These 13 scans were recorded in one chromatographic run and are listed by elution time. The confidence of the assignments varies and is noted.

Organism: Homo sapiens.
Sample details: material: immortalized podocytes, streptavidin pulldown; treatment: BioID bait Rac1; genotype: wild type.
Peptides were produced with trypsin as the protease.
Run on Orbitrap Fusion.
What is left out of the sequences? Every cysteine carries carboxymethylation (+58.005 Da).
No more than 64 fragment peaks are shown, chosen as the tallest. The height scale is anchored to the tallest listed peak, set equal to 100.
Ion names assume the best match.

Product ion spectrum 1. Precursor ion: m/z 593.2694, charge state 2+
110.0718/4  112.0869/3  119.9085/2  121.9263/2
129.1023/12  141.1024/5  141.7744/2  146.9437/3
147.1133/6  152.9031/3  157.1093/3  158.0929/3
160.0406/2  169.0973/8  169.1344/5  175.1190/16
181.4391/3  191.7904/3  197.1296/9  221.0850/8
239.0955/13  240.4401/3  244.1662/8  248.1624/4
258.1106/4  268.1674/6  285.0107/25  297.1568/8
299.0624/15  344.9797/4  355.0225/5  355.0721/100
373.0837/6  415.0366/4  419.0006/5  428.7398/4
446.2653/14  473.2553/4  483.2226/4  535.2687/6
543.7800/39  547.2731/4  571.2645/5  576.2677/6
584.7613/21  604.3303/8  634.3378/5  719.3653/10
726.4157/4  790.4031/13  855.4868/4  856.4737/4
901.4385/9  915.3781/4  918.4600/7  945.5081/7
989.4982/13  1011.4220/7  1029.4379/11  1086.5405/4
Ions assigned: 175.1190 -> y1; 915.3781 -> y7; 1029.4379 -> y8; 535.2687 -> b4; 634.3378 -> b5; 1011.4220 -> b8; 157.1093 -> y1-H2O; 158.0929 -> y1-NH3; 584.7613 -> p-NH3++; 112.0869 -> imm. R-NH3
Candidate sequences:
1. RNTYVCSER (prob. 90%)
Calculated mass: 1184.5244 Da
Error: -0.1 ppm
Order not shown by the fragments: T3-Y4, C6-E8

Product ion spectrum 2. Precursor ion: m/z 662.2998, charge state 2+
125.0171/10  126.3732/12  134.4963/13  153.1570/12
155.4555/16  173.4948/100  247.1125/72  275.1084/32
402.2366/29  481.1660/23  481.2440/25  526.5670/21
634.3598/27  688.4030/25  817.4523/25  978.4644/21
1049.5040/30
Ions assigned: 402.2366 -> y4; 688.4030 -> y7; 817.4523 -> y8; 978.4644 -> y9; 1049.5040 -> y10; 275.1084 -> b2; 247.1125 -> a2
Candidate sequences:
1. CLACESAKPGTK (prob. 90%)
Calculated mass: 1322.5846 Da
Error: +0.3 ppm
Order not shown by the fragments: C1-L2, S6-K8, P9-K12

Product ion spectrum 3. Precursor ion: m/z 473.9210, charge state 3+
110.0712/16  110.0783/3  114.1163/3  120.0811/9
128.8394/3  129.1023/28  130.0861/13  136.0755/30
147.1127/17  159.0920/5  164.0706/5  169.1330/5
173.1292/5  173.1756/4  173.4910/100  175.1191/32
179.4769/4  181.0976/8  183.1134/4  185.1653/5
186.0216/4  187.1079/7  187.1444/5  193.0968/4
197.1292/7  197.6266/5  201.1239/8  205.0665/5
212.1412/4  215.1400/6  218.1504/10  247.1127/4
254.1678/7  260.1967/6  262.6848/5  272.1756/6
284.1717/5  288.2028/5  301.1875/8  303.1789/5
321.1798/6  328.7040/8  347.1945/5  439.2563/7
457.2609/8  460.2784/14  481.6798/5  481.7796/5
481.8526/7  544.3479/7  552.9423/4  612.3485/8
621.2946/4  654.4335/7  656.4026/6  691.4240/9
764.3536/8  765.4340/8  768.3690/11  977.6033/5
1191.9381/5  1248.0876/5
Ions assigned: 147.1127 -> y1; 218.1504 -> y2; 347.1945 -> y3; 460.2784 -> y4; 656.4026 -> y6; 328.7040 -> y6++; 764.3536 -> b6; 129.1023 -> y1-H2O; 130.0861 -> y1-NH3; 201.1239 -> y2-NH3; 212.1412 -> b2-H2O; 439.2563 -> int. PVLE; 136.0755 -> imm. Y
Candidate sequences:
1. KTQYENPVLEAK (prob. 90%)
Calculated mass: 1418.7405 Da
Error: +0.4 ppm
Order not shown by the fragments: K1-N6, P7-V8

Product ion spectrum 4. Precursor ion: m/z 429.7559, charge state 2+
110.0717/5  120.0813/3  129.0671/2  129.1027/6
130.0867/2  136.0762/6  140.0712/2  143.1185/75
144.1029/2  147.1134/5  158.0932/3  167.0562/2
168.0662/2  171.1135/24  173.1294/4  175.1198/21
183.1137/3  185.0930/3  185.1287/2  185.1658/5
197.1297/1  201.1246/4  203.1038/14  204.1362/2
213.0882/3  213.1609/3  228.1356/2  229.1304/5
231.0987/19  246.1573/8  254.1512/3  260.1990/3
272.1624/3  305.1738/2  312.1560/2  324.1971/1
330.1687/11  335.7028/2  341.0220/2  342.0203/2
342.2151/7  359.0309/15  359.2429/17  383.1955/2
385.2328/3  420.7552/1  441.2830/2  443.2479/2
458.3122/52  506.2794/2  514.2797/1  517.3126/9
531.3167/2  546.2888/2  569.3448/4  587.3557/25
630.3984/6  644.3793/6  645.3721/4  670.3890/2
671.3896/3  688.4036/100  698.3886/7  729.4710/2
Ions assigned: 175.1198 -> y1; 246.1573 -> y2; 359.2429 -> y3; 458.3122 -> y4; 587.3557 -> y5; 688.4036 -> y6; 171.1135 -> b2; 272.1624 -> b3; 158.0932 -> y1-NH3; 229.1304 -> y2-NH3; 342.2151 -> y3-NH3; 441.2830 -> y4-NH3; 569.3448 -> y5-H2O; 670.3890 -> y6-H2O; 335.7028 -> y6-H2O++; 385.2328 -> y7-H2O++; 254.1512 -> b3-H2O; 383.1955 -> b4-H2O; 143.1185 -> a2; 420.7552 -> p-H2O++; 173.1294 -> int. VT-CO; 183.1137 -> int. VT-H2O; 185.1287 -> int. LA; 185.1658 -> int. VL-CO; 201.1246 -> int. VT; 203.1038 -> int. TE-CO; 213.0882 -> int. TE-H2O; 213.1609 -> int. VL; 231.0987 -> int. TE; 312.1560 -> int. VTE-H2O; 330.1687 -> int. VTE
Candidate sequences:
1. AVTEVLAR (prob. 99%)
Calculated mass: 857.4971 Da
Error: +0.2 ppm
Order not shown by the fragments: A1-V2

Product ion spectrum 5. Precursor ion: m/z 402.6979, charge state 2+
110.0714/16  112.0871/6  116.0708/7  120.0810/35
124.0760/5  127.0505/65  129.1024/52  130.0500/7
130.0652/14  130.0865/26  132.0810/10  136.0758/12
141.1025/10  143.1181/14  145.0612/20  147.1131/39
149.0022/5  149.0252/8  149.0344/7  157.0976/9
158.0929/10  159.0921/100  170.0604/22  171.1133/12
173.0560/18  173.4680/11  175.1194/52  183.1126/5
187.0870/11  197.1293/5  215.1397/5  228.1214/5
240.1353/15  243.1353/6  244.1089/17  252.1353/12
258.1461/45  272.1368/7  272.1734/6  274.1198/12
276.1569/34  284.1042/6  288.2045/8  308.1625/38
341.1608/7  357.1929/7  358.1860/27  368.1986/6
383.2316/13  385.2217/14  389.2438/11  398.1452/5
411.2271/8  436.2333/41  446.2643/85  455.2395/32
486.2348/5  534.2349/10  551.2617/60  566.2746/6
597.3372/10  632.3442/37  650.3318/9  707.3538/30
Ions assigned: 147.1131 -> y1; 276.1569 -> y2; 389.2438 -> y3; 446.2643 -> y4; 632.3442 -> y5; 173.0560 -> b2; 129.1024 -> y1-H2O; 130.0865 -> y1-NH3; 258.1461 -> y2-H2O; 308.1625 -> y5-NH3++; 398.1452 -> b4-H2O; 145.0612 -> a2; 357.1929 -> int. WGI; 486.2348 -> int. WGIE; 159.0921 -> imm. W
Candidate sequences:
1. GDWGIEK (prob. 99%)
Calculated mass: 803.3814 Da
Error: -0.2 ppm
Order not shown by the fragments: G1-D2

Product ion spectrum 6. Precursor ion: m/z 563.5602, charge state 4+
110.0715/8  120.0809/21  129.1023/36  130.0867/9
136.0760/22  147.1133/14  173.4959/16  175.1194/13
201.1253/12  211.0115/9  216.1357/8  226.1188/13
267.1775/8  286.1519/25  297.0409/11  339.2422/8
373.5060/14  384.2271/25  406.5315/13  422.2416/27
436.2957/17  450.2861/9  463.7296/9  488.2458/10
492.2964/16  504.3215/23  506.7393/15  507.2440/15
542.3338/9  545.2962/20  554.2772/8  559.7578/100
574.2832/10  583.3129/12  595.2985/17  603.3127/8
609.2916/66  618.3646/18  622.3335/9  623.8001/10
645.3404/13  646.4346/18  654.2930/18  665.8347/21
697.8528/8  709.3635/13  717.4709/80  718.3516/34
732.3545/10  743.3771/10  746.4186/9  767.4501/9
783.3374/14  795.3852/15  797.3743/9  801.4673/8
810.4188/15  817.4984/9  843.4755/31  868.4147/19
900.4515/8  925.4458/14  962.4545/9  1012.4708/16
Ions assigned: 718.3516 -> y13++; 339.2422 -> b3; 436.2957 -> b4; 267.1775 -> b5++; 646.4346 -> b6; 717.4709 -> b7; 201.1253 -> y2-H2O; 110.0715 -> imm. H
Candidate sequences:
1. KPLPPLAVPQRPNSDAHDVIS (prob. 90%)
Calculated mass: 2250.2121 Da
Error: -0.2 ppm
Order not shown by the fragments: K1-L3, P9-S21

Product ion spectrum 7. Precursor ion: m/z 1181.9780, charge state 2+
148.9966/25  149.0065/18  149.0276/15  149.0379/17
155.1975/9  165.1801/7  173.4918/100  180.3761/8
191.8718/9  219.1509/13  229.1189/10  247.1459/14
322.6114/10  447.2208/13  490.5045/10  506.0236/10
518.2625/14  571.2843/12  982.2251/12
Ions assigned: 447.2208 -> y4; 518.2625 -> y5; 247.1459 -> b2; 219.1509 -> a2
Candidate sequences:
1. FVAYNEEEEEEDCSLAGQDK (prob. 60%)

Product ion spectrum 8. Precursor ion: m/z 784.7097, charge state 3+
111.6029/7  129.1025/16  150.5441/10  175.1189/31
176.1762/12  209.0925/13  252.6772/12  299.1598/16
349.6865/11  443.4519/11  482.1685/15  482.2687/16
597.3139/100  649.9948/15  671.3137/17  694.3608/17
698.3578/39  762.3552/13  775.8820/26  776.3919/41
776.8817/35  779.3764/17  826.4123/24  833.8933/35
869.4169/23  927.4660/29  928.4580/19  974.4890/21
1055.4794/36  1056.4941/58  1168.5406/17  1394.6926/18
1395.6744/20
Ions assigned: 175.1189 -> y1; 597.3139 -> y5; 299.1598 -> y5++; 698.3578 -> y6; 349.6865 -> y6++; 826.4123 -> y7; 927.4660 -> y8; 1056.4941 -> y9; 209.0925 -> b2; 1055.4794 -> b9; 1168.5406 -> b10; 833.8933 -> y14-NH3++; 779.3764 -> b7-H2O; 869.4169 -> b15-H2O++
Candidate sequences:
1. (-17.03)-QPISCVKEEIQETQTPTHSR (prob. 90%)
Calculated mass: 2351.1063 Da
Error: +0.4 ppm
Order not shown by the fragments: Q1-P2, I3-E9, P16-S19

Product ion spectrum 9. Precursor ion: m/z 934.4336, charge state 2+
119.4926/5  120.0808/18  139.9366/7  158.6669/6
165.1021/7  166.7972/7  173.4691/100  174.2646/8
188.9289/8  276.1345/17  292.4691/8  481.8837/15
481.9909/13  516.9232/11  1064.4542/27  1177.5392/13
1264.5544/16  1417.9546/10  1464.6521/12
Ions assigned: 1064.4542 -> y9; 1177.5392 -> y10; 1264.5544 -> y11; 1464.6521 -> y13; 276.1345 -> b2; 120.0808 -> imm. F
Candidate sequences:
1. FQQSLSIINNCANSDR (prob. 90%)
Calculated mass: 1866.8530 Da
Error: -0.2 ppm
Order not shown by the fragments: F1-Q2, S4-L5, I8-R16

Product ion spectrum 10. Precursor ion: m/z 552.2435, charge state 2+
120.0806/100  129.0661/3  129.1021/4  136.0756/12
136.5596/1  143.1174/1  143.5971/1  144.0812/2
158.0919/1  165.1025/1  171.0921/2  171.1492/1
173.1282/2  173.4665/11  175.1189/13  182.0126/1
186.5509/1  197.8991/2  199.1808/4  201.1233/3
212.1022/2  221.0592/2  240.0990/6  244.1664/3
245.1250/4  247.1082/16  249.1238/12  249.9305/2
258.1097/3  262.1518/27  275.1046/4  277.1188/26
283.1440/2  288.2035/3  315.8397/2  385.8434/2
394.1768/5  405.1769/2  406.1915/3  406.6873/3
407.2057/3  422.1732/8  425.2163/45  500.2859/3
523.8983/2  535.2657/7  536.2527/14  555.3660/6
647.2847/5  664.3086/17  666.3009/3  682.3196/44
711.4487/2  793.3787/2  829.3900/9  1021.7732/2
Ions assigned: 175.1189 -> y1; 262.1518 -> y2; 425.2163 -> y3; 682.3196 -> y5; 829.3900 -> y6; 275.1046 -> b2; 422.1732 -> b3; 158.0919 -> y1-NH3; 245.1250 -> y2-NH3; 407.2057 -> y3-H2O; 535.2657 -> y4-H2O; 536.2527 -> y4-NH3; 664.3086 -> y5-H2O; 406.1915 -> y6-H2O++; 406.6873 -> y6-NH3++; 247.1082 -> a2; 394.1768 -> a3; 240.0990 -> int. EQ-H2O; 249.1238 -> int. FE-CO; 258.1097 -> int. EQ; 277.1188 -> int. FE; 405.1769 -> int. FEQ; 120.0806 -> imm. F; 136.0756 -> imm. Y
Candidate sequences:
1. (-17.03)-QYFEQYSR (prob. 99%)
Calculated mass: 1102.4720 Da
Error: +0.4 ppm
Order not shown by the fragments: Q1-Y2, E4-Q5

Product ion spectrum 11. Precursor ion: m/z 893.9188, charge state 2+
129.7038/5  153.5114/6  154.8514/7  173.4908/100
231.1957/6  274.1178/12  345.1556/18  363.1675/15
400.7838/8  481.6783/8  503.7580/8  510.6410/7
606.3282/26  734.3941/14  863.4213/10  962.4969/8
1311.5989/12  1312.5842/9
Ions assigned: 606.3282 -> y6; 734.3941 -> y8; 863.4213 -> y9; 962.4969 -> y10; 1311.5989 -> y13; 363.1675 -> b4; 274.1178 -> b3-H2O; 345.1556 -> b4-H2O
Candidate sequences:
1. GFSAISCTVEGAPASFGK (prob. 90%)
Calculated mass: 1785.8244 Da
Error: -0.7 ppm
Order not shown by the fragments: G1-A4, S6-T8, G11-A12, P13-K18

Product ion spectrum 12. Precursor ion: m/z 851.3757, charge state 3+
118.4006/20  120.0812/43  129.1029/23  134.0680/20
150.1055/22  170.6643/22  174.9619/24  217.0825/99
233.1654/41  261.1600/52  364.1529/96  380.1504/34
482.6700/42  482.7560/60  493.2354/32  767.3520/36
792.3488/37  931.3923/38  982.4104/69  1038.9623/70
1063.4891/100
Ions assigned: 1063.4891 -> y9; 792.3488 -> y13++; 931.3923 -> y15++; 217.0825 -> b2; 364.1529 -> b3; 233.1654 -> int. FL-CO; 261.1600 -> int. FL; 380.1504 -> int. TDY; 493.2354 -> int. LTDY; 120.0812 -> imm. F
Candidate sequences:
1. SEFLLTDYFEEDPNSAM(+15.99)DKER (prob. 90%)
Calculated mass: 2551.1061 Da
Error: -0.3 ppm
Order not shown by the fragments: S1-E2, L4-T6, D7-Y8, F9-D12, P13-R21

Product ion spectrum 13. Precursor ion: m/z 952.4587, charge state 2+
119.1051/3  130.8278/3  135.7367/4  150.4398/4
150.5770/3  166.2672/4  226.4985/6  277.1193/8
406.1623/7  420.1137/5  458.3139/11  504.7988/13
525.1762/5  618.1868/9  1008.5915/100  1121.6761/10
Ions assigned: 458.3139 -> y4; 1008.5915 -> y10; 504.7988 -> y10++; 1121.6761 -> y11; 420.1137 -> b3; 277.1193 -> int. FE
Candidate sequences:
1. EECSFELPPGALDGLLR (prob. 90%)
Calculated mass: 1902.9033 Da
Error: -0.3 ppm
Order not shown by the fragments: E1-C3, S4-E6, P8-D13, G14-R17